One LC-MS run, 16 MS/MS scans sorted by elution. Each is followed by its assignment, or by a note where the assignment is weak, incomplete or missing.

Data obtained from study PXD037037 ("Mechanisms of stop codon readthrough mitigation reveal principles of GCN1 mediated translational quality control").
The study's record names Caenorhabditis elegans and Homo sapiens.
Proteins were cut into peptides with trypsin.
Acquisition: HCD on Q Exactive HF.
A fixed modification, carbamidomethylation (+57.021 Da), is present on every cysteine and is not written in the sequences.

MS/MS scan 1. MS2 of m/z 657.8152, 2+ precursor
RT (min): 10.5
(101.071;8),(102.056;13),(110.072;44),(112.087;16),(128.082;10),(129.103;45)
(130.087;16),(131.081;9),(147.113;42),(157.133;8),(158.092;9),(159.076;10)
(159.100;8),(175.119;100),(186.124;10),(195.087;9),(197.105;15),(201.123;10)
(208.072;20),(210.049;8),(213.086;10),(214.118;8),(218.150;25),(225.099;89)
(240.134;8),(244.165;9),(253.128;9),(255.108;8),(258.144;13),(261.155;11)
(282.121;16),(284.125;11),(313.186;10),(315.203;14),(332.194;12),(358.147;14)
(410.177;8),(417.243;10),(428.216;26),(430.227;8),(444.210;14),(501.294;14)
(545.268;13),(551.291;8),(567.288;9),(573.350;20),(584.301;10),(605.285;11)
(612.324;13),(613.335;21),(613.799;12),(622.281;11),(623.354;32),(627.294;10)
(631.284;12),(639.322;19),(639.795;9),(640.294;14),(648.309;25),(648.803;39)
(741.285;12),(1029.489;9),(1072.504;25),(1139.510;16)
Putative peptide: SHGQSEDRLER picked at isotope +1 (confidence 0.99)
PTMs: none
Monoisotopic mass: 1312.6120 Da
Bonds covered: 7 of 10
Organism: Caenorhabditis elegans
Annotation: 101.071 -> imm. Q, 102.056 -> imm. E, 110.072 -> imm. H, 112.087 -> imm. R-NH3, 158.092 -> y1-NH3, 175.119 -> y1, 195.087 -> int HG, 197.105 -> a2, 225.099 -> b2, 282.121 -> b3, 410.177 -> b4, 417.243 -> y3, 444.210 -> y7-NH3++, 545.268 -> y9++, 573.350 -> y4, 605.285 -> y10-NH3++, 613.799 -> y10++, 648.309 -> p-H2O++, 648.803 -> p-NH3++, 741.285 -> b7, 1072.504 -> y9-NH3, 1139.510 -> b10

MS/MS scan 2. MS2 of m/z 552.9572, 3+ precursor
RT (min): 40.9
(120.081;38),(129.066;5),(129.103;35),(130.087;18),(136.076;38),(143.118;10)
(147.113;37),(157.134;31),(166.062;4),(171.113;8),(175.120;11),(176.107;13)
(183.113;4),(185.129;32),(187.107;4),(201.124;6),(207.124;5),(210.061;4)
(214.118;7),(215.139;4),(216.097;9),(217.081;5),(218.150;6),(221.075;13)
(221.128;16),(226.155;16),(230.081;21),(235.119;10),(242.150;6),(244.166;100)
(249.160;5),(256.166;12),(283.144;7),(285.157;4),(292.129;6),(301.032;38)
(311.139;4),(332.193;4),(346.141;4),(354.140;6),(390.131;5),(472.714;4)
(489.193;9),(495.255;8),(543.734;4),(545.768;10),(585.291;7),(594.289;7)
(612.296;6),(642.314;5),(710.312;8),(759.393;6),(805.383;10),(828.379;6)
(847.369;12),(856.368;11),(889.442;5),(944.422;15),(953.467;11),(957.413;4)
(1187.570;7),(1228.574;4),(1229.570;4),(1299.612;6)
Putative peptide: IAAVNPHGEGIHTDPK picked at isotope +1 (confidence 0.99)
PTMs: none
Monoisotopic mass: 1654.8427 Da
Bonds covered: 8 of 15
Organism: Caenorhabditis elegans
Annotation: 129.103 -> y1-H2O, 130.087 -> y1-NH3, 147.113 -> y1, 157.134 -> a2, 185.129 -> b2, 226.155 -> y2-H2O, 242.150 -> int AAV, 244.166 -> y2, 256.166 -> b3, 285.157 -> int AVN, 354.140 -> int HTD, 545.768 -> y10++, 585.291 -> y11-H2O++, 594.289 -> y11++, 642.314 -> y12-H2O++, 889.442 -> b9, 953.467 -> y9, 1187.570 -> y11

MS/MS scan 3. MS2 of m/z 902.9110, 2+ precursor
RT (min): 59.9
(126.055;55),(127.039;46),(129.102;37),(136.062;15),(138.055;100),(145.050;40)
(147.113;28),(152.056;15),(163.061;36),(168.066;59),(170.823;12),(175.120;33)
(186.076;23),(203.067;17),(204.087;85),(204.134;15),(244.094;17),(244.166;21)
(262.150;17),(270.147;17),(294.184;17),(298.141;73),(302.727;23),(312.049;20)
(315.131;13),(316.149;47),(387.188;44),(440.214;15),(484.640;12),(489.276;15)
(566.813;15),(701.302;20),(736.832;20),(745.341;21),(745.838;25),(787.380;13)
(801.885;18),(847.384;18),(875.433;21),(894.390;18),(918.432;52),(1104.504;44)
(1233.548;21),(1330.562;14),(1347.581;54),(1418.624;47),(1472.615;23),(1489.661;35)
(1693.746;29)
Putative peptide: N[Deamidated]SLAANEWGNEEREGK (confidence 0.98)
PTMs: deamidation on N1
Monoisotopic mass: 1803.8024 Da
Bonds covered: 11 of 15
Organism: Caenorhabditis elegans
Annotation: 129.102 -> y1-H2O, 147.113 -> y1, 203.067 -> b2, 204.134 -> y2, 244.094 -> int NE, 298.141 -> b3-H2O, 315.131 -> int ANE, 316.149 -> b3, 387.188 -> b4, 440.214 -> b5-H2O, 489.276 -> y4, 701.302 -> b7, 736.832 -> b13++, 745.341 -> y13++, 745.838 -> y13++ M+1, 801.885 -> y14++, 894.390 -> p-NH3++, 918.432 -> y8, 1104.504 -> y9, 1233.548 -> y10, 1330.562 -> y11-NH3, 1347.581 -> y11, 1418.624 -> y12, 1472.615 -> b13, 1489.661 -> y13

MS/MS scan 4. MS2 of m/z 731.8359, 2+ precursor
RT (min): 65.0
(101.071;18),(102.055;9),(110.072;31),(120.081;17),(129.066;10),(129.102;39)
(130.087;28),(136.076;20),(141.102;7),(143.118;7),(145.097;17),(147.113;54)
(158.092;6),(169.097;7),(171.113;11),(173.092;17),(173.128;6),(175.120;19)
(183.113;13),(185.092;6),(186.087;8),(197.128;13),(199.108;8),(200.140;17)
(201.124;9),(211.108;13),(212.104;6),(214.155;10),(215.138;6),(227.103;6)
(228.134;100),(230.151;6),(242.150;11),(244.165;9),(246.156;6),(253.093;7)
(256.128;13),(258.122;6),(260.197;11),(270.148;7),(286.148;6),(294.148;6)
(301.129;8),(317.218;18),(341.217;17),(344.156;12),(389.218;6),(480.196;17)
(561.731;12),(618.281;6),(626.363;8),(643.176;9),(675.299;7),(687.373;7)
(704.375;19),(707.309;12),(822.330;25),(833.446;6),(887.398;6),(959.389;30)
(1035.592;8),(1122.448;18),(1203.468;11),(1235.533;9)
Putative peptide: INIYHDCDDGIK (confidence 0.95)
PTMs: only the fixed ones
Monoisotopic mass: 1461.6558 Da
Bonds covered: 9 of 11
Annotation: 110.072 -> imm. H, 129.102 -> y1-H2O, 130.087 -> y1-NH3, 136.076 -> imm. Y, 143.118 -> int GI-CO, 147.113 -> y1, 171.113 -> int GI, 200.140 -> a2, 211.108 -> b2-NH3, 228.134 -> b2, 253.093 -> int HD, 260.197 -> y2, 301.129 -> int YH, 317.218 -> y3, 341.217 -> b3, 480.196 -> y8++, 561.731 -> y9++, 618.281 -> y10++, 675.299 -> y11++, 707.309 -> y6, 822.330 -> y7, 959.389 -> y8, 1122.448 -> y9, 1203.468 -> b10, 1235.533 -> y10

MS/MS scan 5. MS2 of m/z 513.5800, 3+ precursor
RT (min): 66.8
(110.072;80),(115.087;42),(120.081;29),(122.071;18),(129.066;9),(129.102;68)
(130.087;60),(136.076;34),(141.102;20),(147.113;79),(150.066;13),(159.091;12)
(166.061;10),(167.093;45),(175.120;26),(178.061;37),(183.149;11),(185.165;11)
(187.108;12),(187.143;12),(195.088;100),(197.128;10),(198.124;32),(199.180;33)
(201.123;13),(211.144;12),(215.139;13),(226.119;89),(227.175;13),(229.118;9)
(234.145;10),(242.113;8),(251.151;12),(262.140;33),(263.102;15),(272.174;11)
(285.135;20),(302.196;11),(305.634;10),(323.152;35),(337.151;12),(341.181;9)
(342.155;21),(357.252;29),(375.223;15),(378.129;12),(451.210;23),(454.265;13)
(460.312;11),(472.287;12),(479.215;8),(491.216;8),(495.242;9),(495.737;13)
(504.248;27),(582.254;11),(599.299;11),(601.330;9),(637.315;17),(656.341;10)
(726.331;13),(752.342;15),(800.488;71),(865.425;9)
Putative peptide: GHFHGHLDFDLDK picked at isotope +1 (confidence 0.99)
PTMs: none
Monoisotopic mass: 1536.7110 Da
Bonds covered: 9 of 12
Organism: Caenorhabditis elegans
Annotation: 110.072 -> imm. H, 120.081 -> imm. F, 129.102 -> y1-H2O, 130.087 -> y1-NH3, 147.113 -> y1, 167.093 -> a2, 195.088 -> b2, 262.140 -> y2, 337.151 -> b6++, 342.155 -> b3, 375.223 -> y3, 378.129 -> int DFD, 451.210 -> b8++, 479.215 -> b4, 491.216 -> int LDFD, 582.254 -> b10++, 637.315 -> y5, 752.342 -> y6, 865.425 -> y7

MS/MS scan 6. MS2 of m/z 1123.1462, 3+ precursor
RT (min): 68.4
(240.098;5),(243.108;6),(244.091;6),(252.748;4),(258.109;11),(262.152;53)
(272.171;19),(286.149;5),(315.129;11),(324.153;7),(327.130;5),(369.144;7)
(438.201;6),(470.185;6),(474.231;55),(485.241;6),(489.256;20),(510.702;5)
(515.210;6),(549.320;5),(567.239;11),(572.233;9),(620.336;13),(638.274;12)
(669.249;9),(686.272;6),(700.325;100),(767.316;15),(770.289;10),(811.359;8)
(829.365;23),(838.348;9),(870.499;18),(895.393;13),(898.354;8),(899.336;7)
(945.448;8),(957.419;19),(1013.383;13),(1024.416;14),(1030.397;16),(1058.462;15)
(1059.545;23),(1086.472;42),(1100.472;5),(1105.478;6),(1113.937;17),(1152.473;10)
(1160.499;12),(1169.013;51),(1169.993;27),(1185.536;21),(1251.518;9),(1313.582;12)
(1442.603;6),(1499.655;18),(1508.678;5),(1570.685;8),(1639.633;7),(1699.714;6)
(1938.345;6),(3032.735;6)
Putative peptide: GGQEAENTENPPENEAEAGEQVEQEPEPDSR picked at isotope +1 (confidence 0.99)
PTMs: none
Monoisotopic mass: 3365.4040 Da
Bonds covered: 15 of 30
Organism: Caenorhabditis elegans
Annotation: 240.098 -> int QE-H2O, 243.108 -> b3, 244.091 -> int EN, 258.109 -> int QE, 262.152 -> y2, 315.129 -> int GQE, 324.153 -> int PPE, 470.185 -> int PENE, 474.231 -> y4, 567.239 -> int PPENE, 572.233 -> b6, 638.274 -> int PPENEA, 669.249 -> b7-NH3, 686.272 -> b7, 700.325 -> y6, 770.289 -> b8-NH3, 811.359 -> y7-H2O, 829.365 -> y7, 898.354 -> b9-H2O, 899.336 -> b9-NH3, 957.419 -> y8, 1013.383 -> b10-NH3, 1030.397 -> b10, 1086.472 -> y9, 1160.499 -> y21-NH3++, 1169.013 -> y21++, 1185.536 -> y10, 1313.582 -> y11, 1499.655 -> y13, 1570.685 -> y14, 1699.714 -> y15

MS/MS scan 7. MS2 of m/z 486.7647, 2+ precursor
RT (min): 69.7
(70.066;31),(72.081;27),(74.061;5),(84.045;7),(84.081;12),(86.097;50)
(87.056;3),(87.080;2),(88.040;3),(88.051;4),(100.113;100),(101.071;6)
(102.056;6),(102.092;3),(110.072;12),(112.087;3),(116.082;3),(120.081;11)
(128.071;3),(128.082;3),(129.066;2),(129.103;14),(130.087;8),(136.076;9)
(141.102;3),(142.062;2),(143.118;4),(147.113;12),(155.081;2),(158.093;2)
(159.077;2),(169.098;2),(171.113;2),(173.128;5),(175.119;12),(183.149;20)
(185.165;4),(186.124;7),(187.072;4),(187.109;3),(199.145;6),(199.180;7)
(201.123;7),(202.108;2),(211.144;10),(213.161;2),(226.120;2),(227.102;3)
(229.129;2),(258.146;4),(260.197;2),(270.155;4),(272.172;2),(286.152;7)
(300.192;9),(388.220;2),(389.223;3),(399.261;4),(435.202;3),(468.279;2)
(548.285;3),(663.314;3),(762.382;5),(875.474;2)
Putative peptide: PLVDLCQK (confidence 0.95)
PTMs: only the fixed ones
Monoisotopic mass: 971.5110 Da
Bonds covered: 5 of 7
Organism: Caenorhabditis elegans
Annotation: 70.066 -> imm. P, 72.081 -> imm. V, 84.045 -> imm. Q-NH3, 84.081 -> imm. K-NH3, 86.097 -> imm. L/I, 88.040 -> imm. D, 101.071 -> imm. Q, 129.103 -> y1-H2O, 130.087 -> y1-NH3, 147.113 -> y1, 183.149 -> a2, 211.144 -> b2, 258.146 -> y2-NH3, 435.202 -> y3, 548.285 -> y4, 663.314 -> y5, 762.382 -> y6

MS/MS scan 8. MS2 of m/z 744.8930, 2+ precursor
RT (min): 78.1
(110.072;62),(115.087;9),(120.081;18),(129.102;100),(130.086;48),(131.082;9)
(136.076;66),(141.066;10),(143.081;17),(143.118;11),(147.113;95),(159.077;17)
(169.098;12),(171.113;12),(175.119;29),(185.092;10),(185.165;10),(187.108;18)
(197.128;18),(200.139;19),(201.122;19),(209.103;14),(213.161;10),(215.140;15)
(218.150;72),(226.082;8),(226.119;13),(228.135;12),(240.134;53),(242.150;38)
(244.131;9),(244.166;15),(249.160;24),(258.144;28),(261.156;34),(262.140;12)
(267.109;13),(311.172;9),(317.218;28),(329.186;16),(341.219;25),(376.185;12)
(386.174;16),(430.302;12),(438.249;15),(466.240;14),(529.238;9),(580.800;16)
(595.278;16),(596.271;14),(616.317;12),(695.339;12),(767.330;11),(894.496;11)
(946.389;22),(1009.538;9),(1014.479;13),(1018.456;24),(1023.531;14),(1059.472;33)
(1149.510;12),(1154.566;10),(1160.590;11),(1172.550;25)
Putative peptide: not identified

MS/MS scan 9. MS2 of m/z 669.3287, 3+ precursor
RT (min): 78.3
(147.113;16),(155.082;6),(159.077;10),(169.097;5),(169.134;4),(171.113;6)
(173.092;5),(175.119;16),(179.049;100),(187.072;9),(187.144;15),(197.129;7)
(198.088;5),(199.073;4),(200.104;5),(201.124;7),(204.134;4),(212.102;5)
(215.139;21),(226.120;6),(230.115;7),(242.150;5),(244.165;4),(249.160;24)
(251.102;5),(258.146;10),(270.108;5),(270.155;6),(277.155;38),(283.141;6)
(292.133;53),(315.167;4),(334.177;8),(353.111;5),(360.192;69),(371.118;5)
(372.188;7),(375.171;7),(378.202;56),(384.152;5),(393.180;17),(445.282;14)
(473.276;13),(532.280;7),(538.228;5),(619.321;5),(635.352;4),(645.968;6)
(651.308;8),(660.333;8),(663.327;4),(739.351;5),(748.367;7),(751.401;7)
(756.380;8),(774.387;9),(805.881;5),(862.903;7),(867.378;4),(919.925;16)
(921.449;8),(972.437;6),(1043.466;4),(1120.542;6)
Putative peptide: ATQAATQ[Deamidated]AAAGAAFNQATQGR (confidence 0.80); alternatively none of these (confidence 0.20)
Annotation: 155.082 -> b2-H2O, 173.092 -> b2, 175.119 -> y1, 200.104 -> int AAG, 283.141 -> b3-H2O, 360.192 -> y3, 372.188 -> b4, 532.280 -> y5, 660.333 -> y6, 663.327 -> p-H2O+++, 756.380 -> y7-H2O, 774.387 -> y7, 921.449 -> y8, 1120.542 -> y11

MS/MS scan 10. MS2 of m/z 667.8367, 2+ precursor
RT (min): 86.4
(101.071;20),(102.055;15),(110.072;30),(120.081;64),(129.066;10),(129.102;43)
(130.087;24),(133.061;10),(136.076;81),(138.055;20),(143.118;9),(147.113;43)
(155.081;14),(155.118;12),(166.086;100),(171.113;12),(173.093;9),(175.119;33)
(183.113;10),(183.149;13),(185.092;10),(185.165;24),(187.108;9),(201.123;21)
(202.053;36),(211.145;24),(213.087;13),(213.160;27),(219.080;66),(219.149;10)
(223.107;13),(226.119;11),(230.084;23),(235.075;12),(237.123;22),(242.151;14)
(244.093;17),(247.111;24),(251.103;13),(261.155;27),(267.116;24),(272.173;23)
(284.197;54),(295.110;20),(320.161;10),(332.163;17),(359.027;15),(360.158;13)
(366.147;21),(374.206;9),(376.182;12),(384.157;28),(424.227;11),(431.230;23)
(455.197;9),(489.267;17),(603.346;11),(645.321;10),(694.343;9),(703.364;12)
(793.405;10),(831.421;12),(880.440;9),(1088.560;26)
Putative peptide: VM[Oxidation]SGIQDVLDNK (confidence 0.90)
PTMs: oxidation on M2
Monoisotopic mass: 1333.6548 Da
Bonds covered: 7 of 11
Organism: Caenorhabditis elegans
Termini: one end was not made by the enzyme
Annotation: 101.071 -> imm. Q, 129.102 -> y1-H2O, 130.087 -> y1-NH3, 147.113 -> y1, 183.113 -> b2-CH4SO, 247.111 -> b2, 261.155 -> y2, 376.182 -> y3, 489.267 -> y4, 703.364 -> y6, 831.421 -> y7, 1088.560 -> y10

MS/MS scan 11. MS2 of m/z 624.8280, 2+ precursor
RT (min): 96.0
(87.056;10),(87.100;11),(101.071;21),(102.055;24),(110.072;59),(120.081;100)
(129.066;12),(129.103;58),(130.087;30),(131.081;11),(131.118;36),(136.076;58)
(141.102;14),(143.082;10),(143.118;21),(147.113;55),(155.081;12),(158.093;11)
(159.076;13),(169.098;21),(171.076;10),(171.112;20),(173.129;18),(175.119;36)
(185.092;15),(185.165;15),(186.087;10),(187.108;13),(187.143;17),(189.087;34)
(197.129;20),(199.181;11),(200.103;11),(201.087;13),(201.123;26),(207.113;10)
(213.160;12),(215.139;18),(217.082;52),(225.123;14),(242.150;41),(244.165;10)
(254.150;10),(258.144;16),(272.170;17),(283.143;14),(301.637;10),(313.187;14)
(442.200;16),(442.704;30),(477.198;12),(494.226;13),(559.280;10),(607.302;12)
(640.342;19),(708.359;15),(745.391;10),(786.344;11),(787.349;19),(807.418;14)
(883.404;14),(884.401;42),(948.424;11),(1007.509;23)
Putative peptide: IQAEVTLW[Dioxidation]EK (confidence 0.90)
PTMs: dioxidation on W8
Monoisotopic mass: 1247.6398 Da
Bonds covered: 7 of 9
Organism: Caenorhabditis elegans
Annotation: 101.071 -> imm. Q, 102.055 -> imm. E, 129.103 -> y1-H2O, 130.087 -> y1-NH3, 147.113 -> y1, 225.123 -> b2-NH3, 242.150 -> b2, 258.144 -> y2-H2O, 313.187 -> b3, 477.198 -> y3-NH3, 494.226 -> y3, 559.280 -> y9-H2O++, 607.302 -> y4, 708.359 -> y5, 807.418 -> y6, 1007.509 -> y8

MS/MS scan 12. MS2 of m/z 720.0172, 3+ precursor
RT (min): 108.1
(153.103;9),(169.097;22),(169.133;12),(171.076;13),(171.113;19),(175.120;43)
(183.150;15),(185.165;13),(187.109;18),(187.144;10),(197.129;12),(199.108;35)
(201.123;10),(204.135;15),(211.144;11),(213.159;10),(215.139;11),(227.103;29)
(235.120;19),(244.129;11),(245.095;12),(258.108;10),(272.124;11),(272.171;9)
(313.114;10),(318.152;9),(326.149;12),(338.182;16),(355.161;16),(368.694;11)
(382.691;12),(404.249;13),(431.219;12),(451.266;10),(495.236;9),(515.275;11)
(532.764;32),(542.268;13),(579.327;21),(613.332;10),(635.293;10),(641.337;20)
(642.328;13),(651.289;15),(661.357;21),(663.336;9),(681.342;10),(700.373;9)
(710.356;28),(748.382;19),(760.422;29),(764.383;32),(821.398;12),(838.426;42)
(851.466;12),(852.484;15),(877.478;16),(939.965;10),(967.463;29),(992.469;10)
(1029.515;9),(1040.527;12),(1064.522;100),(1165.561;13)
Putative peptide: TPAPHM[Oxidation]IPMTPEQMQIYR picked at isotope +1 (confidence 0.85); alternatively none of these (confidence 0.15)
PTMs: oxidation on M6
Monoisotopic mass: 2156.0217 Da
Bonds covered: 13 of 17
Organism: Caenorhabditis elegans
Annotation: 169.097 -> int PA, 171.113 -> a2, 175.120 -> y1, 183.150 -> int IP-CO, 199.108 -> b2, 211.144 -> int IP, 227.103 -> int PE, 235.120 -> int PH, 258.108 -> int EQ, 326.149 -> b6++, 338.182 -> y2, 355.161 -> int PEQ, 382.691 -> b7++, 431.219 -> b8++, 451.266 -> y3, 495.236 -> int PHM[Oxidation]I, 532.764 -> y8++, 579.327 -> y4, 651.289 -> b6, 700.373 -> b7-CH4SO, 710.356 -> y5, 764.383 -> b7, 821.398 -> y6-NH3, 838.426 -> y6, 967.463 -> y7, 992.469 -> b9, 1029.515 -> b10-CH4SO, 1064.522 -> y8, 1165.561 -> y9

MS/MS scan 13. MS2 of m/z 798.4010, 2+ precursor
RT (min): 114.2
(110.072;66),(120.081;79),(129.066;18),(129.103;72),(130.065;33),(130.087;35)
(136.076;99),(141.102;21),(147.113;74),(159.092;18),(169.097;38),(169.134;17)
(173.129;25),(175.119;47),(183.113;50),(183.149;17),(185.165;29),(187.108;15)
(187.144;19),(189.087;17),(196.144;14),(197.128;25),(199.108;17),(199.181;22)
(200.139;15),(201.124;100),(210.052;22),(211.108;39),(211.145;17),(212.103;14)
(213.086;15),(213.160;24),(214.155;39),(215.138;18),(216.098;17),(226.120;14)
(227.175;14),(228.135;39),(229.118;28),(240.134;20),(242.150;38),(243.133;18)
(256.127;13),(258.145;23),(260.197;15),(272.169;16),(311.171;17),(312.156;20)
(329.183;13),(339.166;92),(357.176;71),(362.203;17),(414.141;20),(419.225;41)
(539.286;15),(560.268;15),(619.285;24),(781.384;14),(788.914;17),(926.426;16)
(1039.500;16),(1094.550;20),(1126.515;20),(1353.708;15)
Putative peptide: EVQLSLTSTW[Dioxidation]GSQK (confidence 0.85); alternatively none of these (confidence 0.15)
PTMs: dioxidation on W10
Monoisotopic mass: 1594.7839 Da
Bonds covered: 7 of 13
Annotation: 129.103 -> y1-H2O, 130.087 -> y1-NH3, 147.113 -> y1, 159.092 -> imm. W, 201.124 -> a2, 211.108 -> b2-H2O, 229.118 -> b2, 258.145 -> y2-NH3, 329.183 -> a3, 339.166 -> b3-H2O, 357.176 -> b3, 362.203 -> y3, 419.225 -> y4, 539.286 -> b5-H2O, 619.285 -> y5-H2O, 926.426 -> y8, 1039.500 -> y9

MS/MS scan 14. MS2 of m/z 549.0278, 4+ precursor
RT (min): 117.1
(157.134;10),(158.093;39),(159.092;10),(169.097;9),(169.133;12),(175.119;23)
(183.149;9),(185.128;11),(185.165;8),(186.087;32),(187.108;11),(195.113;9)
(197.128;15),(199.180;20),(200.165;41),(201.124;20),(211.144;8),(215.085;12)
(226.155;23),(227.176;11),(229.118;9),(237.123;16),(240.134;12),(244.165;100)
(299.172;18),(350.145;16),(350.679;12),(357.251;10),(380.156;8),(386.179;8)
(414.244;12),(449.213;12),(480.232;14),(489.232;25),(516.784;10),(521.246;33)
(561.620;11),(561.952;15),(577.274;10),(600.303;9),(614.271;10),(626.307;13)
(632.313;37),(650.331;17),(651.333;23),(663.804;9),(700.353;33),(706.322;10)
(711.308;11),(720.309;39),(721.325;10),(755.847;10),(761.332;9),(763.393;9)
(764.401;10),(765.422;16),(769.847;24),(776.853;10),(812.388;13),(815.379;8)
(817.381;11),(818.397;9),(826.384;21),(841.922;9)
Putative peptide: NALPDHVQIVEPQEEVLPK with a calcium ion in place of two protons (+37.947 Da); the site is not settled (confidence 0.35); alternatively none of these (confidence 0.65)
Annotation: 158.093 -> a2, 186.087 -> b2, 226.155 -> y2-H2O, 244.165 -> y2, 299.172 -> b3, 350.145 -> int PDH, 357.251 -> y3, 449.213 -> int PDHV, 480.232 -> y8-H2O++, 489.232 -> y8++, 561.620 -> y14+++, 561.952 -> y14+++ M+1, 577.274 -> int PDHVQ, 600.303 -> b11-NH3++, 632.313 -> y16+++, 841.922 -> y14++

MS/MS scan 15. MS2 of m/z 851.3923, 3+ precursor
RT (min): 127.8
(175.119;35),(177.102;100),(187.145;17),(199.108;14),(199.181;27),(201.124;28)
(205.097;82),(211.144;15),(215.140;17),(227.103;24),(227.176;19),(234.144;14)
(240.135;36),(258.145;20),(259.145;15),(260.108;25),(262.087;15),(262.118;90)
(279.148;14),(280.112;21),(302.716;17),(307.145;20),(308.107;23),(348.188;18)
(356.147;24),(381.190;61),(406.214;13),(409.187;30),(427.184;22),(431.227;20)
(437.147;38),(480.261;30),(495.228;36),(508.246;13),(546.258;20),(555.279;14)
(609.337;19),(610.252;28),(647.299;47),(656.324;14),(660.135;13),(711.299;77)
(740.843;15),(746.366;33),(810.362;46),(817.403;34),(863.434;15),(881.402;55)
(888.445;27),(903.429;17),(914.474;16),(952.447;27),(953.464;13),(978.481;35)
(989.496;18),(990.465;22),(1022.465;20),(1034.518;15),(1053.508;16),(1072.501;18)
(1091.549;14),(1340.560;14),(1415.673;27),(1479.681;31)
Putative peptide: GFGFVCFEKPEEATAAVTDM[Oxidation]NSK picked at isotope +1 (confidence 0.99)
PTMs: oxidation on M20
Monoisotopic mass: 2550.1407 Da
Bonds covered: 14 of 22
Organism: Caenorhabditis elegans
Annotation: 177.102 -> a2, 199.108 -> int PE-CO, 201.124 -> int VT, 205.097 -> b2, 227.103 -> int PE, 234.144 -> y2, 240.135 -> int EK-H2O, 258.145 -> int EK, 260.108 -> int VC, 262.087 -> int M[Oxidation]N, 262.118 -> b3, 280.112 -> int CF-CO, 308.107 -> int CF, 348.188 -> y3, 356.147 -> y6++, 381.190 -> a4, 409.187 -> b4, 427.184 -> int PEEA, 431.227 -> y4-CH4SO, 437.147 -> int CFE, 480.261 -> a5, 495.228 -> y4, 508.246 -> b5, 610.252 -> y5, 647.299 -> y6-CH4SO, 711.299 -> y6, 740.843 -> b13-H2O++, 746.366 -> y7-CH4SO, 810.362 -> y7, 817.403 -> y8-CH4SO, 881.402 -> y8, 888.445 -> y9-CH4SO, 952.447 -> y9, 989.496 -> y10-CH4SO, 1022.465 -> y18++, 1053.508 -> y10, 1072.501 -> b9, 1415.673 -> y14-CH4SO, 1479.681 -> y14

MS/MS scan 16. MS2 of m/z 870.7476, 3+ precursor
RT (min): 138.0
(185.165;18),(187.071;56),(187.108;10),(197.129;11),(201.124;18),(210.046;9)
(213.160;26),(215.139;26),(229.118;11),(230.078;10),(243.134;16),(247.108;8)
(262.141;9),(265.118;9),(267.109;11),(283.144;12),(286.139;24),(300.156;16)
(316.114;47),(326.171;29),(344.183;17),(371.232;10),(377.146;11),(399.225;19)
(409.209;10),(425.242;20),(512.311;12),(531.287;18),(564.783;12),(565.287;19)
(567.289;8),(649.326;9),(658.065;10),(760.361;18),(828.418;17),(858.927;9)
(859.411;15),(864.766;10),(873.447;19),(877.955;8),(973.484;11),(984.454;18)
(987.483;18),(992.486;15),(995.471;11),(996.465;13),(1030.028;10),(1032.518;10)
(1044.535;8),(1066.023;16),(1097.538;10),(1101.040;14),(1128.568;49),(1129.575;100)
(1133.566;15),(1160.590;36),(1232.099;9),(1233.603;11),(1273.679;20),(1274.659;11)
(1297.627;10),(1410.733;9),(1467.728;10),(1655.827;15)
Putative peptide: DAEYFDNVSTGHLSTVLNDNLER picked at isotope +1 (confidence 0.99)
PTMs: none
Monoisotopic mass: 2608.2041 Da
Bonds covered: 13 of 22
Organism: Caenorhabditis elegans
Annotation: 187.071 -> b2, 316.114 -> b3, 377.146 -> int FDN, 531.287 -> y4, 760.361 -> y6, 828.418 -> y15++, 873.447 -> y7, 877.955 -> y16++, 992.486 -> y18++, 1066.023 -> y19++, 1160.590 -> y10, 1273.679 -> y11, 1410.733 -> y12, 1467.728 -> y13, 1655.827 -> y15